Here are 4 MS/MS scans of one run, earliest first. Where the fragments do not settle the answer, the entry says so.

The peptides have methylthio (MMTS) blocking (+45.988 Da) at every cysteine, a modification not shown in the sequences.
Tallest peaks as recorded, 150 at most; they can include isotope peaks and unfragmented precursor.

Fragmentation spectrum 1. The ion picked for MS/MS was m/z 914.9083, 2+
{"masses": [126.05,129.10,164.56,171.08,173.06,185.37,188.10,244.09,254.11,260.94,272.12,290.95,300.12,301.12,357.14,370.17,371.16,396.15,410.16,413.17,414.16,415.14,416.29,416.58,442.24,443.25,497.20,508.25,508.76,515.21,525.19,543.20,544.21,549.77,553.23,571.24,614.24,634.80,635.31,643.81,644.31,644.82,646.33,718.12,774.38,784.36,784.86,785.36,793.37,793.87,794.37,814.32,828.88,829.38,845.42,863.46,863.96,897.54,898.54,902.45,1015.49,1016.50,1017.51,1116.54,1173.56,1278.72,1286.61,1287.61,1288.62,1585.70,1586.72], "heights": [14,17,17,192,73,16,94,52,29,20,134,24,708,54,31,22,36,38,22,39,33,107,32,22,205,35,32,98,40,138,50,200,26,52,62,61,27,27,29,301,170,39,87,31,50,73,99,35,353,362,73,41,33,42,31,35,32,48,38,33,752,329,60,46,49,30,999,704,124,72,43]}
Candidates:
1. DGAP[Oxidation]GEP[Oxidation]GTP[Oxidation]GAQGFP[Oxidation]GPR | moderate, 70%
Neutral mass: 1827.802 Da
Peak assignments:
171.08	internal-P[Oxidation]G
173.06	b2+
244.09	b3+
254.11	internal-P[Oxidation]GT-H2O
272.12	internal-P[Oxidation]GT
300.12	internal-P[Oxidation]GE
301.12	internal-P[Oxidation]GE isotope
357.14	b4+
370.17	internal-P[Oxidation]GAQ
371.16	internal-AP[Oxidation]GE
396.15	b5-H2O+
413.17	internal-P[Oxidation]GEP[Oxidation]
414.16	b5+
442.24	y4+
443.25	y4+ isotope
508.25	y10++
508.76	y10++ isotope
515.21	a6+
525.19	b6-H2O+
543.20	b6+
544.21	b6+ isotope
549.77	y11-H2O++
571.24	internal-P[Oxidation]GEP[Oxidation]GT
634.80	y13-H2O++
643.81	y13++
644.31	y13++ isotope
644.82	y13++ 2nd isotope
646.33	y6+
784.36	y16-H2O++
784.86	y16-NH3++
785.36	y16-NH3++ isotope
793.37	y16++
793.87	y16++ isotope
794.37	y16++ 2nd isotope
814.32	b9+
828.88	y17++
829.38	y17++ isotope
845.42	y8+
902.45	y9+
1015.49	y10+
1016.50	y10+ isotope
1017.51	y10+ 2nd isotope
1116.54	y11+
1173.56	y12+
1286.61	y13+
1287.61	y13+ isotope
1288.62	y13+ 2nd isotope
1585.70	y16+
1586.72	y16+ isotope

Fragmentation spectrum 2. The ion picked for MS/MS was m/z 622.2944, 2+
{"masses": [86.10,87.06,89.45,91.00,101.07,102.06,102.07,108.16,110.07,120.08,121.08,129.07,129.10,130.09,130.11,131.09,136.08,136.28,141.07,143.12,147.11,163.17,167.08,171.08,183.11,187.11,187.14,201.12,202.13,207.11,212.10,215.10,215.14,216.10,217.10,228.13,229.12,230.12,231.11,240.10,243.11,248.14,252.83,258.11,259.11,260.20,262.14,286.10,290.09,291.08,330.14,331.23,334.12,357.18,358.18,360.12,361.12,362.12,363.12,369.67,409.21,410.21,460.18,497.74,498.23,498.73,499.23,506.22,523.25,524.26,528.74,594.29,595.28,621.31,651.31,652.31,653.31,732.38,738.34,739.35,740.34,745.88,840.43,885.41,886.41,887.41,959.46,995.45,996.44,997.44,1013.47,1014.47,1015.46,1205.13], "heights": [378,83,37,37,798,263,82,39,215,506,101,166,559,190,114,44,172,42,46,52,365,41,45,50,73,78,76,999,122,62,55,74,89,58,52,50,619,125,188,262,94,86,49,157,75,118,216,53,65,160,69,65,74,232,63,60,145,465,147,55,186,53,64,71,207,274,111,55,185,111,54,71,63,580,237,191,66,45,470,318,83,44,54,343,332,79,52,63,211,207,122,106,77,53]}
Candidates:
1. VEQFSGANFDK selected as M+2 | very high, 99%
Chemical formula: C55H80N14O19; Matched intensity: 69%; Backbone bonds with an ion: 9 of 10; Neutral mass: 1242.574 Da (M+2 peak)
Peak assignments:
87.06	immonium N
101.07	immonium Q
102.06	immonium E
102.07	immonium Q isotope
120.08	immonium F
121.08	immonium F isotope
129.07	internal-GA
129.10	y1-H2O+
130.09	y1-NH3+
130.11	y1-H2O+ isotope
131.09	y1-NH3+ isotope
147.11	y1+
201.12	a2+
202.13	a2+ isotope
216.10	internal-SGA
229.12	b2+
230.12	b2+ isotope
240.10	internal-EQ-H2O
243.11	internal-GAN
258.11	internal-EQ
262.14	y2+
330.14	internal-SGAN
357.18	b3+
358.18	b3+ isotope
369.67	y7++
409.21	y3+
410.21	y3+ isotope
498.23	y9-H2O++
498.73	y9-H2O++ isotope
499.23	y9-H2O++ 2nd isotope
523.25	y4+
524.26	y4+ isotope
594.29	y5+
595.28	y5+ isotope
651.31	y6+
652.31	y6+ isotope
653.31	y6+ 2nd isotope
738.34	y7+
739.35	y7+ isotope
885.41	y8+
886.41	y8+ isotope
887.41	y8+ 2nd isotope
995.45	y9-H2O+
996.44	y9-NH3+
997.44	y9-NH3+ isotope
1013.47	y9+
1014.47	y9+ isotope

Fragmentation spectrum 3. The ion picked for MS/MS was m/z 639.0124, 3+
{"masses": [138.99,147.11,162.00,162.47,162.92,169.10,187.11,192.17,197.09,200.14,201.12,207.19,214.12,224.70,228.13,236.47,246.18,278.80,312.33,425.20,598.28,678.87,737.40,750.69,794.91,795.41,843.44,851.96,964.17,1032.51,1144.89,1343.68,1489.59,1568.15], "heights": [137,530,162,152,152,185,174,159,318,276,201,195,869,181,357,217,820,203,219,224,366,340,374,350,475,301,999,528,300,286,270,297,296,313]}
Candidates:
1. VNLDVQQFKPE[Methyl]EIDVK | very low, 15%
2. VNLDVQQFKPEE[Methyl]IDVK | very low, 15%
3. VNLDVQQFKPEEID[Methyl]VK | very low, 5%
Neutral mass: 1914.015 Da
Peak assignments (top candidate):
147.11	y1+
197.09	b2-NH3+
200.14	internal-NL-CO
214.12	b2+
228.13	internal-NL
246.18	y2+
425.20	b4-NH3+
678.87	y11-H2O++
737.40	y12++
794.91	y13++
795.41	y13++ isotope
843.44	y7+

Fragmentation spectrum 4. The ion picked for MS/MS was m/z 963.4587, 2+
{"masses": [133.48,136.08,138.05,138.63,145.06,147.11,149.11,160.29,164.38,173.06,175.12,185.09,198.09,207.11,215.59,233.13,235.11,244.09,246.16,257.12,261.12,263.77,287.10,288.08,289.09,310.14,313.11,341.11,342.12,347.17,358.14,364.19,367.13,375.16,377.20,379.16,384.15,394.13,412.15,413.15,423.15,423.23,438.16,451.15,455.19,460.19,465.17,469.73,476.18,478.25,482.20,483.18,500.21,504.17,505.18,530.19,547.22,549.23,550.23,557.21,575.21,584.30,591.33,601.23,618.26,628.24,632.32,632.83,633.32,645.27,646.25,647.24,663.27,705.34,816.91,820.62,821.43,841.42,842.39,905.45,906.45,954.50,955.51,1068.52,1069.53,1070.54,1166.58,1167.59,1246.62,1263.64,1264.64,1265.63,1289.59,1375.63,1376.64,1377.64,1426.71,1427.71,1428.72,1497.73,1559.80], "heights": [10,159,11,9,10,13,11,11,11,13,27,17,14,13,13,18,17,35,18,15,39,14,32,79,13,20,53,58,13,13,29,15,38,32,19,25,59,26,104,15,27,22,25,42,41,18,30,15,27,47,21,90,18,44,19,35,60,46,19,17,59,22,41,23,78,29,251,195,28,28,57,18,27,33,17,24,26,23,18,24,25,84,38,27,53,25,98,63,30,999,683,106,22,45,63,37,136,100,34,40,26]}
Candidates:
1. AANN[Deamidated]GAYPPDLSYITMAR | high, 85%
Chemical formula: C84H128N22O28S; Matched intensity: 69%; Backbone bonds with an ion: 13 of 17; Neutral mass: 1924.903 Da
Peak assignments:
136.08	immonium Y
145.06	internal-N[Deamidated]G-CO
173.06	internal-N[Deamidated]G
175.12	y1+
207.11	internal-AY-CO
233.13	internal-YP-CO
235.11	internal-AY
244.09	internal-N[Deamidated]GA
246.16	y2+
257.12	b3+
261.12	internal-YP
287.10	internal-NN[Deamidated]G
310.14	internal-PPD
358.14	internal-ANN[Deamidated]G
364.19	internal-LSY
377.20	y3+
412.15	b5-NH3+
413.15	b5-NH3+ isotope
423.23	internal-PPDL
478.25	y4+
482.20	b6-H2O+
483.18	b6-NH3+
500.21	b6+
591.33	y5+
632.32	y11++
632.83	y11++ isotope
633.32	y11++ 2nd isotope
645.27	b7-H2O+
646.25	b7-NH3+
663.27	b7+
705.34	y12-NH3++
841.42	y7+
954.50	y8+
955.51	y8+ isotope
1069.53	y9+
1070.54	y9+ isotope
1166.58	y10+
1167.59	y10+ isotope
1246.62	y11-NH3+
1263.64	y11+
1264.64	y11+ isotope
1426.71	y12+
1427.71	y12+ isotope
1428.72	y12+ 2nd isotope
1497.73	y13+

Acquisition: The sample is from Diaphorina citri. The study compares protein profiles of blue and non-blue (gray and yellow) color morphs of the Asian citrus psyllid, which differ in flight capacity and in how efficiently they transmit the Huanglongbing-associated bacterium. It also asks how infection with that bacterium changes the abundance of immunity-related proteins in each morph. Whole psyllids cryoground, TCA/acetone precipitation, urea/TEAB resuspension, DTT reduction, MMTS alkylation, trypsin digestion, MCX SPE cleanup; LC-MS/MS on a Q Exactive. For digestion, trypsin was used. The data come from Q Exactive.